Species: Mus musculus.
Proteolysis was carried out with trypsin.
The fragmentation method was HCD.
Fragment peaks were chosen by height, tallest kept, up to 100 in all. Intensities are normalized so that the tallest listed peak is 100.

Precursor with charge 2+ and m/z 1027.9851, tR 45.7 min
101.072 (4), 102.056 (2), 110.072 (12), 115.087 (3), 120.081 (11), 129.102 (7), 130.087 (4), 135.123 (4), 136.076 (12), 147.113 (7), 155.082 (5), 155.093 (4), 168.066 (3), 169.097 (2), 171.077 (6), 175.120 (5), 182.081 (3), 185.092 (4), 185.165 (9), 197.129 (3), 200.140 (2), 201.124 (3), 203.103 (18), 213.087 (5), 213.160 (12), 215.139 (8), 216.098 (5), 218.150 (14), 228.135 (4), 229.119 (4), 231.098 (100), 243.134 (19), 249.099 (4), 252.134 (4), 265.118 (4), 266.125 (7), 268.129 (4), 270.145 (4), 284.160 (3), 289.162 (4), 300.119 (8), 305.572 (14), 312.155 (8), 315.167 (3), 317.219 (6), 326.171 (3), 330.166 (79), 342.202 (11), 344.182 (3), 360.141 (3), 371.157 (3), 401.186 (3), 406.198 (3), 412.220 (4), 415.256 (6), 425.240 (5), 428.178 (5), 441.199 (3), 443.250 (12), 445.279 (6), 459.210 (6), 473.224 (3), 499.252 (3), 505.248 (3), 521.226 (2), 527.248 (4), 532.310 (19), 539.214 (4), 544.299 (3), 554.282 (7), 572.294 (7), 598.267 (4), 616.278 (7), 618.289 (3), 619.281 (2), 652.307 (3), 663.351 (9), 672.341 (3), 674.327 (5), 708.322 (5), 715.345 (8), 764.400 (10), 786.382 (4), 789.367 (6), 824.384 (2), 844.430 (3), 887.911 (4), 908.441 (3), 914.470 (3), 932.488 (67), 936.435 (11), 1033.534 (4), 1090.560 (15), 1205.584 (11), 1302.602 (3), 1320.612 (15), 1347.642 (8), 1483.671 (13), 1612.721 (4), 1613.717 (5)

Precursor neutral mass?
2053.956 Da, from (m/z − 1.00728) × 2.

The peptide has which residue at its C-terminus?
Lysine, written K.

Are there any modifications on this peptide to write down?
No, there is none to report.

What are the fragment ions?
{"y1": 147.11, "y2": 218.15, "y3": 317.22, "y4": 445.28, "y5": 532.31, "y6": 663.35, "y7": 764.40, "y9": 932.49, "y10": 1033.53, "y11": 1090.56, "y12": 1205.58, "y13": 1320.61, "y14": 1483.67, "y15": 1612.72, "b2": 231.10, "b3": 330.17, "b4": 443.25, "b5": 572.29, "y1-H2O": 129.10, "y1-NH3": 130.09, "y2-H2O": 200.14, "y2-NH3": 201.12, "y9-H2O": 914.47, "y13-H2O": 1302.60, "b2-H2O": 213.09, "b3-H2O": 312.16, "b4-H2O": 425.24, "b5-H2O": 554.28, "a2": 203.10, "a4": 415.26, "a5": 544.30, "internal PA": 169.10, "internal VL-CO": 185.17, "internal VL": 213.16, "internal LE-CO": 215.14, "internal SQ": 216.10, "internal QV": 228.14, "internal EV": 229.12, "internal LE": 243.13, "internal TPA-H2O": 252.13, "internal TPA": 270.15, "internal SQV": 315.17, "internal EVL": 342.20, "internal DGTP": 371.16, "internal PATM": 401.19, "internal LEY": 406.20, "internal LEYD": 521.23, "internal PATMSQ": 616.28, "Imm-Q": 101.07, "Imm-E": 102.06, "Imm-Y": 136.08, "y15 isotope": 1613.72}

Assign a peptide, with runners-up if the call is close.
TEVLEYDDGTPATMSQVAK, 99%